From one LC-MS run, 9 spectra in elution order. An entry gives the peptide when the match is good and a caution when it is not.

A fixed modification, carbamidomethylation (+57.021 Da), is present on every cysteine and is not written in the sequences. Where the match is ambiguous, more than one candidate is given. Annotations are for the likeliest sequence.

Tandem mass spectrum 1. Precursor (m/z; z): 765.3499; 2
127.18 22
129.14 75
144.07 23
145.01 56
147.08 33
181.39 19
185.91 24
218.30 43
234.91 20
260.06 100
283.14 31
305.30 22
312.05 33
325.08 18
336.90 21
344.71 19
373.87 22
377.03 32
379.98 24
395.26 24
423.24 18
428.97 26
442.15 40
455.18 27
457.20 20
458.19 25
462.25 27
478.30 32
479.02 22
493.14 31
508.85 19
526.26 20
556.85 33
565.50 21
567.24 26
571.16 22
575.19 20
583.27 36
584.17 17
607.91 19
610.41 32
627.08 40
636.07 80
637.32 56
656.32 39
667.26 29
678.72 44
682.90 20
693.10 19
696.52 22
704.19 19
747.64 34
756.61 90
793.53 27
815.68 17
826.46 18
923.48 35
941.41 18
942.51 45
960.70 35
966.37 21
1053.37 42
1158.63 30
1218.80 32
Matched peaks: 147.08 y1 +K; 218.30 y2 +A; 583.27 y5 +HNN; 826.46 y7 +DK; 941.41 y8 +D; 636.07 y11(2+) +LSE; 145.01 b2 +SG; 260.06 b3 +N(deam); 704.19 b7; 129.14 y1-18; 442.15 b5-18; 571.16 b6-18; 756.61 prec-18(2+); 584.17 y5 M+1
What it could be: {"SGN(deam)LSEDDKHNNAK": "98%"}
Calculated mass: 1528.6754 Da
Precursor error: +6.4 ppm
Share of listed intensity explained: 32%
Observed mass: 1528.685 Da

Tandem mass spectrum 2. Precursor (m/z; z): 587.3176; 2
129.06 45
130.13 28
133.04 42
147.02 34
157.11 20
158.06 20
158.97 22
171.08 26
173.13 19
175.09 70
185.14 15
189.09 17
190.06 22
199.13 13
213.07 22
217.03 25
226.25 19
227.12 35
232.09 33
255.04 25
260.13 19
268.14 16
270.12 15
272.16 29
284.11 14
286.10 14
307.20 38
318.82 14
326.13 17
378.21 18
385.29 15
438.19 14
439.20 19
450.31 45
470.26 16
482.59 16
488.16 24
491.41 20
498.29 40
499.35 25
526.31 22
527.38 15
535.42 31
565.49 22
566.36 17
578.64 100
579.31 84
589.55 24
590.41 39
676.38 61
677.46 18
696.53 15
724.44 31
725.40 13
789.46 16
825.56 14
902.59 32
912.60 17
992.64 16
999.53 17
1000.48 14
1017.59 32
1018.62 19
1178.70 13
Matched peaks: 175.09 y1 +R; 450.31 y4 +TSS; 579.31 y5 +E; 676.38 y6 +P; 789.46 y7 +I; 902.59 y8 +I; 1017.59 y9 +N(deam); 272.16 b2 +RN(deam); 385.29 b3 +I; 498.29 b4 +I; 724.44 b6 +PE; 825.56 b7 +T; 912.60 b8 +S; 999.53 b9 +S; 157.11 y1-18; 129.06 a1; 470.26 a4; 578.64 prec-18(2+); 677.46 y6 M+1; 725.40 b6 M+1; 1000.48 b9 M+1; 1018.62 y9 M+1
What it could be: {"RN(deam)IIPETSSR": "99%"}
Calculated mass: 1172.6150 Da
Precursor error: +4.8 ppm
Share of listed intensity explained: 45%
Observed mass: 1172.621 Da

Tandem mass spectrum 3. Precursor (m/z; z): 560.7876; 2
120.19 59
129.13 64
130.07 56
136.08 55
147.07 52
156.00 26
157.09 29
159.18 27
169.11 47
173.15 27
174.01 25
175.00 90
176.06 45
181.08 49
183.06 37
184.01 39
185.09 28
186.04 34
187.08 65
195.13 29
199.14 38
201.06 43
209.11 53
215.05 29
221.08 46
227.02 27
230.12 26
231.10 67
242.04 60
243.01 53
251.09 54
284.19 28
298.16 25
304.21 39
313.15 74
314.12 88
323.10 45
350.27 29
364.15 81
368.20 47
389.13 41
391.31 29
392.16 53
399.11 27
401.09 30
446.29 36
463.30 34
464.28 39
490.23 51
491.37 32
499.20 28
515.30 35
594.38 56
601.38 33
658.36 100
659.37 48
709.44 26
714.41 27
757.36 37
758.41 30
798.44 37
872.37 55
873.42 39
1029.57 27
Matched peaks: 175.00 y1 +R; 389.13 y3 +TI; 601.38 y5 +PD; 658.36 y6 +G; 757.36 y7 +V; 872.37 y8 +N(deam); 364.15 b3 +FTN(deam); 463.30 b4 +V; 157.09 y1-18; 231.10 b2-18; 714.41 b7-18; 221.08 a2; 659.37 y6 M+1; 873.42 y8 M+1
What it could be: {"FTN(deam)VGPDTIR": "99%"}
Calculated mass: 1119.5560 Da
Precursor error: +4.1 ppm
Share of listed intensity explained: 26%
Observed mass: 1119.561 Da

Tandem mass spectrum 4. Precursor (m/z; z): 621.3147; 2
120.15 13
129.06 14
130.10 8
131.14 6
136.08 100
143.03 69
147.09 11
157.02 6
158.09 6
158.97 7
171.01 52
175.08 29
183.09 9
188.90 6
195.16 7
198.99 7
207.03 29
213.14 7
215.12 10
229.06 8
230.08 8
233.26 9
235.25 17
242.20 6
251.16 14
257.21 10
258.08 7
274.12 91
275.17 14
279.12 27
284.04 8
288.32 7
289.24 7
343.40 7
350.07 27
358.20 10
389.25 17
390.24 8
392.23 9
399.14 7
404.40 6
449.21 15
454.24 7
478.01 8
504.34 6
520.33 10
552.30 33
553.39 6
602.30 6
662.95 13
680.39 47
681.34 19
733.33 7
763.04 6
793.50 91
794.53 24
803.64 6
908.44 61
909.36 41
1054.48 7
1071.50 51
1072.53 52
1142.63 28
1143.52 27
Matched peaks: 175.08 y1 +R; 274.12 y2 +V; 389.25 y3 +N(deam); 552.30 y4 +Y; 680.39 y5 +Q; 793.50 y6 +L; 908.44 y7 +D; 1071.50 y8 +Y; 1142.63 y9 +A; 171.01 b2 +VA; 449.21 b4 +YD; 157.02 y1-18; 158.09 y1-17; 257.21 y2-17; 1054.48 y8-17; 143.03 a2; 136.08 immonium Y; 553.39 y4 M+1; 681.34 y5 M+1; 794.53 y6 M+1; 909.36 y7 M+1
What it could be: {"VAYDLQYN(deam)VR": "98%"}
Calculated mass: 1240.6088 Da
Precursor error: +4.9 ppm
Share of listed intensity explained: 62%
Observed mass: 1240.615 Da

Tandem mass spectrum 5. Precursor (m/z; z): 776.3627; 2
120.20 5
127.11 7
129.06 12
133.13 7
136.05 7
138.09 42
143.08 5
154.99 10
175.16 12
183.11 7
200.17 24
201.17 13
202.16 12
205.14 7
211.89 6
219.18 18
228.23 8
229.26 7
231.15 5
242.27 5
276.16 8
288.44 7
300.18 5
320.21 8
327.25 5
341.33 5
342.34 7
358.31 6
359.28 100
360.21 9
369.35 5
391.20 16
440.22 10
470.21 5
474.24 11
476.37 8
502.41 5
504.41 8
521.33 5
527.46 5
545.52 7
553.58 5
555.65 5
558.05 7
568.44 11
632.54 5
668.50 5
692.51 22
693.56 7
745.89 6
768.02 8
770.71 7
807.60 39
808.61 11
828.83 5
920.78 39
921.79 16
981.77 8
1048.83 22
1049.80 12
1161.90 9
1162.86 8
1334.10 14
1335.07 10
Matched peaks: 175.16 y1 +R; 359.28 y3 +PS; 474.24 y4 +D; 545.52 y5 +A; 692.51 y6 +F; 807.60 y7 +D; 920.78 y8 +I; 1048.83 y9 +Q; 1161.90 y10 +L; 219.18 b2 +AM(ox); 276.16 b3 +G; 391.20 b4 +N(deam); 504.41 b5 +L; 632.54 b6 +Q; 341.33 y3-18; 342.34 y3-17; 527.46 y5-18; 476.37 a5; 120.20 immonium F; 360.21 y3 M+1; 693.56 y6 M+1; 808.61 y7 M+1; 921.79 y8 M+1; 1049.80 y9 M+1; 1162.86 y10 M+1
What it could be: {"AM(ox)GN(deam)LQIDFADPSR": "99%"}
Calculated mass: 1550.7035 Da
Precursor error: +4.7 ppm
Share of listed intensity explained: 55%
Observed mass: 1550.711 Da

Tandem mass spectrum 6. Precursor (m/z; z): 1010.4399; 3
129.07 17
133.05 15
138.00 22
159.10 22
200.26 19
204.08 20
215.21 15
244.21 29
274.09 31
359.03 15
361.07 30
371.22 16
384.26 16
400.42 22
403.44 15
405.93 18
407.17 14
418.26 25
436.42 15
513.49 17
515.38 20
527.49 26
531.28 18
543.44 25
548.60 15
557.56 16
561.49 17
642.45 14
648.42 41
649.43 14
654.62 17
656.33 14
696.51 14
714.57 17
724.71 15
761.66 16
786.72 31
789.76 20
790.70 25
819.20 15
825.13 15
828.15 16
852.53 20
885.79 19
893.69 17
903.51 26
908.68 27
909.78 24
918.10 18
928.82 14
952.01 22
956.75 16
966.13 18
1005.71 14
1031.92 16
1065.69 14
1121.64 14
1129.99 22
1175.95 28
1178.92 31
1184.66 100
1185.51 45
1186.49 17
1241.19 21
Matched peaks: -
What it could be: unknown
Observed mass: 3028.298 Da

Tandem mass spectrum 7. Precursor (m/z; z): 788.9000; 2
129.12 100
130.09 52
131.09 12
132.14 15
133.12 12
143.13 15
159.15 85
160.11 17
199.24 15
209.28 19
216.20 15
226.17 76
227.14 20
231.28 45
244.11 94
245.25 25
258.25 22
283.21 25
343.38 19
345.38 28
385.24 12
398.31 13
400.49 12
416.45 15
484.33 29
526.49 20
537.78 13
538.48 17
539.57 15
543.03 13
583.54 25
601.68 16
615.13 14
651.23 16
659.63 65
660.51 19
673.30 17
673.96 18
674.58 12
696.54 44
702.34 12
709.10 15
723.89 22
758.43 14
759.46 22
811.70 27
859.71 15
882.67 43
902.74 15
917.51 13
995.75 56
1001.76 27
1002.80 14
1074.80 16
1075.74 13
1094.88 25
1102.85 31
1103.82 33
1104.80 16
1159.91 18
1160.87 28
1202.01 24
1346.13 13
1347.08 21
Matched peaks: 132.14 y1 +L; 231.28 y2 +V; 674.58 y6; 244.11 b2 +KD; 398.31 b4 +PG; 526.49 b5 +K; 902.74 b8 +TCD; 1001.76 b9 +V; 1102.85 b10 +T; 226.17 b2-18; 216.20 a2; 159.15 immonium W; 1002.80 b9 M+1
What it could be: {"KDPGKTCDVTGWVL selected as M+1": "99%"}
Calculated mass: 1574.7763 Da
Share of listed intensity explained: 28%
Observed mass: 1575.785 Da (M+1 peak)

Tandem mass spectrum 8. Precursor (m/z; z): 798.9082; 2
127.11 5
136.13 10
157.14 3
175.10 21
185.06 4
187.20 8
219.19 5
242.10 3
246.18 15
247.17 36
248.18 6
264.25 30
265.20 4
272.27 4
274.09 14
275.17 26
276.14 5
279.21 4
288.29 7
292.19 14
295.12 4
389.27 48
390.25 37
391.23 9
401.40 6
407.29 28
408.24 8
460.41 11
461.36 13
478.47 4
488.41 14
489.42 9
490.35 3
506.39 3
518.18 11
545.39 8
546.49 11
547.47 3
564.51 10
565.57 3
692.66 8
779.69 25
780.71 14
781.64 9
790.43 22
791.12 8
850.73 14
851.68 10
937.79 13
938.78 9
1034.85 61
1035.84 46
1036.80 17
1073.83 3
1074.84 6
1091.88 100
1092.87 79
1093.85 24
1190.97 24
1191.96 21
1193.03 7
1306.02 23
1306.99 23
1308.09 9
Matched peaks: 175.10 y1 +R; 288.29 y2 +L; 401.40 y3 +L; 564.51 y4 +Y; 692.66 y5 +Q; 779.69 y6 +S; 850.73 y7 +A; 937.79 y8 +S; 1034.85 y9 +P; 518.18 y9(2+); 1091.88 y10 +G; 1190.97 y11 +V; 1306.02 y12 +N(deam); 292.19 b2 +QY; 407.29 b3 +N(deam); 506.39 b4 +V; 1073.83 y10-18; 1074.84 y10-17; 275.17 b2-17; 389.27 b3-18; 488.41 b4-18; 545.39 b5-18; 264.25 a2; 478.47 a4; 136.13 immonium Y; 408.24 b3 M+1; 565.57 y4 M+1; 780.71 y6 M+1; 851.68 y7 M+1; 938.78 y8 M+1; 1035.84 y9 M+1; 1092.87 y10 M+1; 1191.96 y11 M+1; 1306.99 y12 M+1
What it could be: {"QYN(deam)VGPSASQYLLR": "98%"}
Calculated mass: 1595.7944 Da
Precursor error: +4.7 ppm
Share of listed intensity explained: 70%
Observed mass: 1595.802 Da

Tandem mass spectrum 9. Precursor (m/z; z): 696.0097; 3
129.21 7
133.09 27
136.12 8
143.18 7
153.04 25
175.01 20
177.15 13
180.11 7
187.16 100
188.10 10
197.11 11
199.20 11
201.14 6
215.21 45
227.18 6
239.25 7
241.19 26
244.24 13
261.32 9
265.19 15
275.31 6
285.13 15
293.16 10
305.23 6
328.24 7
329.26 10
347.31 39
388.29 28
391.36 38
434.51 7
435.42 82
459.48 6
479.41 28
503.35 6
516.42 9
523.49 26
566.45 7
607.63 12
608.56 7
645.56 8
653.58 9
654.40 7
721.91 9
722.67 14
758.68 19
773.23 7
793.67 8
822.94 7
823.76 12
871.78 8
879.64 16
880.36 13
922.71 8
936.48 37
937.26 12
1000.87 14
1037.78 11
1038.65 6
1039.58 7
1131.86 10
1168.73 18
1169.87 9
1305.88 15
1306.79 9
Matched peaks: 347.31 y3 +GDR; 607.63 y5 +FL; 793.67 y7 +AD; 922.71 y8 +E; 1037.78 y9 +D; 1168.73 y10 +M; 1305.88 y11 +H; 653.58 y11(2+); 721.91 y12(2+) +H; 822.94 y14(2+) +TT; 879.64 y15(2+) +L; 215.21 b2 +TI; 328.24 b3 +L; 459.48 b8(2+); 329.26 y3-18; 187.16 a2; 1038.65 y9 M+1; 1169.87 y10 M+1; 1306.79 y11 M+1
What it could be: {"TILLTTHHMDEADFLGDR selected as M+1": "99%"}
Calculated mass: 2083.9997 Da
Share of listed intensity explained: 34%
Observed mass: 2085.007 Da (M+1 peak)

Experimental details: Species of origin: Sus scrofa domesticus. Proteomics of seminal plasma extracellular vesicles from boars with extremely high or low sperm motility, to find protein biomarkers related to sperm motility. Twelve boars were studied, six per motility group. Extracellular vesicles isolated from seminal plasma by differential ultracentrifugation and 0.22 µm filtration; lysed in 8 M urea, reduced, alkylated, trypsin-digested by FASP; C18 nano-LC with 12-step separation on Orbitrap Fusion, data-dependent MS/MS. Sample conditions: strain: Yorkshire; material: seminal plasma extracellular vesicles; extract: ultracentrifugation-isolated vesicles, urea lysis, FASP trypsin digest. The enzyme used for digestion was trypsin. The instrument was Orbitrap Fusion, and the fragmentation method was HCD. Low-resolution MS/MS; allow 0.5 m/z on fragment masses.